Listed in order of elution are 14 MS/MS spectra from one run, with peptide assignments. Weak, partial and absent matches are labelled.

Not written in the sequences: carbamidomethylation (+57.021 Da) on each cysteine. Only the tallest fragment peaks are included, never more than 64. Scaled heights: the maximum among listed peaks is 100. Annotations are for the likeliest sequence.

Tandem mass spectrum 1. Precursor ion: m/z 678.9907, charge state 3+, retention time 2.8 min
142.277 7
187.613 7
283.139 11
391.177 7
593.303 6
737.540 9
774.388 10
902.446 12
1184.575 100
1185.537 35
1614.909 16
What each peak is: nothing assigned
Likeliest peptide: no reliable match

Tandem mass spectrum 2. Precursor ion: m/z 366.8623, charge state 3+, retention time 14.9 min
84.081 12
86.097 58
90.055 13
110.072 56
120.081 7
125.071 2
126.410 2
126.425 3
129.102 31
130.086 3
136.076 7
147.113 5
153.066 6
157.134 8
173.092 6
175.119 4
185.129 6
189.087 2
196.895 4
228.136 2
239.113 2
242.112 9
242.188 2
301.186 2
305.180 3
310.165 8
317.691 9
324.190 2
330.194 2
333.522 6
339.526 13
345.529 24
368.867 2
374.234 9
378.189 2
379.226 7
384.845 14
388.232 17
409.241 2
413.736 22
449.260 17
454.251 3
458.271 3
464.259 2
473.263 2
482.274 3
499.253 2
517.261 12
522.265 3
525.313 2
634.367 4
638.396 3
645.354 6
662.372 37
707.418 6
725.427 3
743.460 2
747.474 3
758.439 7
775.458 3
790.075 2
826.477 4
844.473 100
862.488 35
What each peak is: nothing assigned
Likeliest peptide: unknown

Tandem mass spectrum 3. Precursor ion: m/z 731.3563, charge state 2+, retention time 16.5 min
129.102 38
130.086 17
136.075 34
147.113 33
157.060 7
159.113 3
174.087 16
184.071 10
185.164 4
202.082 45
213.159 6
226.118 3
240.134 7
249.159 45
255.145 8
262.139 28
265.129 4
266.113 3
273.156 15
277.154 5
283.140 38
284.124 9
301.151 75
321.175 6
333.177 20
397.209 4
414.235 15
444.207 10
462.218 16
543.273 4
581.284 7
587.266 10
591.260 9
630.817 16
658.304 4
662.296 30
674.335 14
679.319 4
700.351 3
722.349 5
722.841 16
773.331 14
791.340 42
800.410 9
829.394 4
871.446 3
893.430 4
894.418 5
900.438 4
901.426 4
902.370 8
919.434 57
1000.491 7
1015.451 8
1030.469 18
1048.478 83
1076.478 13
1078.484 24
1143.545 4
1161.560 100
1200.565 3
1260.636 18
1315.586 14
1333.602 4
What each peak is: nothing assigned
Likeliest peptide: unknown

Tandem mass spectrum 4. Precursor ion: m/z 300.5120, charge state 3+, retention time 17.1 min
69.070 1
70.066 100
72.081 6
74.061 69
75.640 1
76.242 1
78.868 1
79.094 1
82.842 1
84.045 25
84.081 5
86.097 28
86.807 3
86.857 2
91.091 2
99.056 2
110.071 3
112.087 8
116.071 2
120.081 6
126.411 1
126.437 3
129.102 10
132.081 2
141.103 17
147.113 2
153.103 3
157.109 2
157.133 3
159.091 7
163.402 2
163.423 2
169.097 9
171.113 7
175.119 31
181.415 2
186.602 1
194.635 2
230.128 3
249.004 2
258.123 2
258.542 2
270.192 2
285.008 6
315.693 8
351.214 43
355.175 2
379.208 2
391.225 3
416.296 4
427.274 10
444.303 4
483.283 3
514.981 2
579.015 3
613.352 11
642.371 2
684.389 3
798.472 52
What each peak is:
m/z 70.066: imm P
m/z 74.061: a1
m/z 86.097: imm L/I
m/z 112.087: imm R-NH3
m/z 141.103: int(PA-CO)
m/z 157.109: y1-H2O
m/z 159.091: imm W
m/z 169.097: int(PA)
m/z 171.113: a2
m/z 175.119: y1
m/z 230.128: int(AW-CO)
m/z 258.123: int(AW)
m/z 270.192: int(LR)
m/z 315.693: y4^2
m/z 351.214: y5^2
m/z 355.175: int(PAW)
m/z 391.225: y6-NH3^2
m/z 427.274: y3-NH3
m/z 444.303: y3
m/z 613.352: y4-NH3
m/z 684.389: y5-NH3
m/z 798.472: y6
Likeliest peptide: TPAWLRR
How sure: uncertain
Other possibilities: TPAWIRR (uncertain)

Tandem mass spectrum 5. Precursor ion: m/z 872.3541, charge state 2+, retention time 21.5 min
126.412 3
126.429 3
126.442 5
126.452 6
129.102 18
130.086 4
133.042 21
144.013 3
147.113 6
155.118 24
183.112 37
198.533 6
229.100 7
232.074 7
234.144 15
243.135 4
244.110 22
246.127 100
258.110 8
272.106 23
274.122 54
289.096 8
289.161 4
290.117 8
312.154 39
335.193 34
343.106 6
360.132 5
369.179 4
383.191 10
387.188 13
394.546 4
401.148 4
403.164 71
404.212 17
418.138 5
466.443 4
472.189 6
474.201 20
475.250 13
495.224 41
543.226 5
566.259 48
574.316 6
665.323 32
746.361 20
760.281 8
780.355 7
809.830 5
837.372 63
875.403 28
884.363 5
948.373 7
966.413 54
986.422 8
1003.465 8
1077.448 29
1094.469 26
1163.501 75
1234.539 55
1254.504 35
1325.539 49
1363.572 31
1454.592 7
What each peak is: nothing assigned
Likeliest peptide: unknown

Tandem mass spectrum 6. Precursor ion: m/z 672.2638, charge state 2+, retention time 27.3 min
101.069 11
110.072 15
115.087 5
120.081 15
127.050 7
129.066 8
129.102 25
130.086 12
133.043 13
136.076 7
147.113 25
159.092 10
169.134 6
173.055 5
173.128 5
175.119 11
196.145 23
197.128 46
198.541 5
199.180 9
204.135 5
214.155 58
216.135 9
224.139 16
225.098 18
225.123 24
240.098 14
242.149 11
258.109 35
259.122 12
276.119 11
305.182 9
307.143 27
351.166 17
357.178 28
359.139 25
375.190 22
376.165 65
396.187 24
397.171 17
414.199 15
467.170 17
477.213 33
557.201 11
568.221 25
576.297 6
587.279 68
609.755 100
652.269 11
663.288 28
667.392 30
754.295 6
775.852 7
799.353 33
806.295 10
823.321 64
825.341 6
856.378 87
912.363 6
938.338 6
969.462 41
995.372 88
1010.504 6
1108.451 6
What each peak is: nothing assigned
Likeliest peptide: no reliable match
Part of the spectrum fits: SSTVIGPDPDAER, 2+, precursor 672.32. Ions: y1 175.119, b3 276.119, b4 375.190, y5 587.279, y7 799.353, y8 856.378, y9 969.462

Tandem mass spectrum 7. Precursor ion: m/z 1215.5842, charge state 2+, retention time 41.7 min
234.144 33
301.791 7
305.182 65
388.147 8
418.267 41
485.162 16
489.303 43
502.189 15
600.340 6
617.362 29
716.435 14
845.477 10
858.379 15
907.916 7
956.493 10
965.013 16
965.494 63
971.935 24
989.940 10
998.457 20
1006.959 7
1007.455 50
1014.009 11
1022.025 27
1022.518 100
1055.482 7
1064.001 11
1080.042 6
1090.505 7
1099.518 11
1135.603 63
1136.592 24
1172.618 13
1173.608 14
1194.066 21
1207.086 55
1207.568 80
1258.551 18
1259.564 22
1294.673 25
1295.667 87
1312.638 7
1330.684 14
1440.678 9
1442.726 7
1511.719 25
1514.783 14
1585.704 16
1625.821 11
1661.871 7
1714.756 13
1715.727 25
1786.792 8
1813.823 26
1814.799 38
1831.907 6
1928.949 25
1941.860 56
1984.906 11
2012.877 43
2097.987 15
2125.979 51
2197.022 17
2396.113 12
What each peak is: nothing assigned
Likeliest peptide: unknown

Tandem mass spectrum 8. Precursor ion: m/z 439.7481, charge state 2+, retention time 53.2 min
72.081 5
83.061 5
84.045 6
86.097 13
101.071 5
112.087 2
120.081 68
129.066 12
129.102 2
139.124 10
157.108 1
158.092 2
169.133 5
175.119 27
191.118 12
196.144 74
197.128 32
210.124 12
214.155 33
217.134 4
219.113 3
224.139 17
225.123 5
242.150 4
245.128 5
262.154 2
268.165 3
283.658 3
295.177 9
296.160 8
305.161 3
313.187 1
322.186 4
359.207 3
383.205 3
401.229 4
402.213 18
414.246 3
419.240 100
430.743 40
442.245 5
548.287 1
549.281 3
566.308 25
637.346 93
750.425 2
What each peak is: nothing assigned
Likeliest peptide: unidentified

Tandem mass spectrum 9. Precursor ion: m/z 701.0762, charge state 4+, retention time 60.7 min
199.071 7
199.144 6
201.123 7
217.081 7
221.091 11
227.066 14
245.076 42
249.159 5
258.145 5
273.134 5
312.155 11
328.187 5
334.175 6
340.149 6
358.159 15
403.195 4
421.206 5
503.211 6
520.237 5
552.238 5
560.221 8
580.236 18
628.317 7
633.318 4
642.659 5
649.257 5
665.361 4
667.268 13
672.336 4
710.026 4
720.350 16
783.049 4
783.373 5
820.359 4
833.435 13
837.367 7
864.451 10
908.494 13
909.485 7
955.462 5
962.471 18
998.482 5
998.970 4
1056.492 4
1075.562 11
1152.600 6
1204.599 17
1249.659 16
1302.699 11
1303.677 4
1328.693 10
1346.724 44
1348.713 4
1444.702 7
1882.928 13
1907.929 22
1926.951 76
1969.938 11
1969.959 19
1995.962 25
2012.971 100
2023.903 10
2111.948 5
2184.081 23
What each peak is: nothing assigned
Likeliest peptide: unidentified

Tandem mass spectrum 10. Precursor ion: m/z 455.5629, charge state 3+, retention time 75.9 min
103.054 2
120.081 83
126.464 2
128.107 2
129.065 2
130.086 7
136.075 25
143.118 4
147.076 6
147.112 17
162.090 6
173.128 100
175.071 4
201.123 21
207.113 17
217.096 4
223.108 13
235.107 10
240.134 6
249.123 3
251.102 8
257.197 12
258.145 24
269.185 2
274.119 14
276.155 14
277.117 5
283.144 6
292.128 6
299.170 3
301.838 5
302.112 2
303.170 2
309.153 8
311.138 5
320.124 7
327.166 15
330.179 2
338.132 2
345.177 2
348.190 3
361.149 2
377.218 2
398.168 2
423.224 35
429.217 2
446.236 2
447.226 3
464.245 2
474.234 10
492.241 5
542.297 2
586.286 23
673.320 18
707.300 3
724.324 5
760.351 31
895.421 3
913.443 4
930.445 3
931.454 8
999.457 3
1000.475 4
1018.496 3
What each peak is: nothing assigned
Likeliest peptide: no peptide assigned

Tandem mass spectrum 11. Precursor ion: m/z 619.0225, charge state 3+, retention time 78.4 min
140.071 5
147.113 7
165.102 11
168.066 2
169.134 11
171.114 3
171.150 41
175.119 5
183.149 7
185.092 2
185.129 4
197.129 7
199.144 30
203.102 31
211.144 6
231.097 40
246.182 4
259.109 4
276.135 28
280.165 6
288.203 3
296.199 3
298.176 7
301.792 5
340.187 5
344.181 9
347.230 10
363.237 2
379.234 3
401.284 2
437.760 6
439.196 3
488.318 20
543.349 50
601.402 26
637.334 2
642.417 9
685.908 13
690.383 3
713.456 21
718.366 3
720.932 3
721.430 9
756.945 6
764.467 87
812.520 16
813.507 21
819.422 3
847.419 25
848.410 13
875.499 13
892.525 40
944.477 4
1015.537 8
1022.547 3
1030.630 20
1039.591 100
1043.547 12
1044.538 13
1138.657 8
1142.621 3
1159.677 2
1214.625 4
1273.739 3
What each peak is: nothing assigned
Likeliest peptide: unidentified
Part of the spectrum fits: VVFQYISLLR, 2+, precursor 619.37. Ions: y1 175.119, b2 199.144, y2 288.203, y3 401.284, y4 488.318, y5 601.402, b5 637.334, y6 764.467, y7 892.525, y8 1039.591, y9 1138.657

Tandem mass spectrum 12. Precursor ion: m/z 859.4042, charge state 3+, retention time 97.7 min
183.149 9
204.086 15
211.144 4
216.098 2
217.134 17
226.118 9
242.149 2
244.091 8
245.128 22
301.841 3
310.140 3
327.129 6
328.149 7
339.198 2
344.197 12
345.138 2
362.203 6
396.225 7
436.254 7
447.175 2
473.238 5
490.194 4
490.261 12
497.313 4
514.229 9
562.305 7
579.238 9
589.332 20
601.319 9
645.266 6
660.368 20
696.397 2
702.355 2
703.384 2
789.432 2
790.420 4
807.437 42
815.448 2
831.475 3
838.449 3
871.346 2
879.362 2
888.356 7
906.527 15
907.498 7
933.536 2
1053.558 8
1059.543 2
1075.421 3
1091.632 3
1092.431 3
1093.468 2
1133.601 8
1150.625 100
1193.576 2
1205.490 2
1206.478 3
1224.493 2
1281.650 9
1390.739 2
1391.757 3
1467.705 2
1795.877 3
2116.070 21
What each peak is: nothing assigned
Likeliest peptide: none found

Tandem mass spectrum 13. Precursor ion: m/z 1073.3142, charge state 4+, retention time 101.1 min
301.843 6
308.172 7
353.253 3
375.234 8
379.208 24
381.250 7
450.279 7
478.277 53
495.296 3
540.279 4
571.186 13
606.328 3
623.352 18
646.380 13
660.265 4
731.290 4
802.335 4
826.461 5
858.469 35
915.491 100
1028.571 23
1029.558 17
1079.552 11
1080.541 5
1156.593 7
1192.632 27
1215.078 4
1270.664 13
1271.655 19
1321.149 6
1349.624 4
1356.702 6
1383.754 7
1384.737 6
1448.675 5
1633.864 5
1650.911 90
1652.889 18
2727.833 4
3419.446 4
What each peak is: nothing assigned
Likeliest peptide: unidentified

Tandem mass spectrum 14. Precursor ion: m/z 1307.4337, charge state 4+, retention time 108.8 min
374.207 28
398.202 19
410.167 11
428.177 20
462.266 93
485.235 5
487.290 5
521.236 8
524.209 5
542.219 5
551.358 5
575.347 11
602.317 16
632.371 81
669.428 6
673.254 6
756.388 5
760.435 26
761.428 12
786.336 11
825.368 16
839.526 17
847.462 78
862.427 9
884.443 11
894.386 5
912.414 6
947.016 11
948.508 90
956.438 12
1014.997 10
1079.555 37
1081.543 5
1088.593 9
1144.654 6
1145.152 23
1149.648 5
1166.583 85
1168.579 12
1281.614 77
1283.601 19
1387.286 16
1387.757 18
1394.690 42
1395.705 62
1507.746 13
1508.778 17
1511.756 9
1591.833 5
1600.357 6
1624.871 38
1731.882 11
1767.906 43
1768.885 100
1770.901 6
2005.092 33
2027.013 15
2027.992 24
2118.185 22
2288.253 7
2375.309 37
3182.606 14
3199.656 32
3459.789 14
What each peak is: nothing assigned
Likeliest peptide: not identified

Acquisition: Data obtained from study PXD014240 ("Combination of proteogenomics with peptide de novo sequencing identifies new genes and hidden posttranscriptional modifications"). Taxon: Sordaria macrospora. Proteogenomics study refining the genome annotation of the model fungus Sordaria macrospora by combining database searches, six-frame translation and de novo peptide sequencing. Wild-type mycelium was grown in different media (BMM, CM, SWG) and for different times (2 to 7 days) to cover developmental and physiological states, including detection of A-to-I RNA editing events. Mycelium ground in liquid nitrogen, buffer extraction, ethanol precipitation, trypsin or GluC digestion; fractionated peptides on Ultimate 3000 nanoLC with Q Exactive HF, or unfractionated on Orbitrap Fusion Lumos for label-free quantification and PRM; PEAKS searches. Proteolysis: trypsin.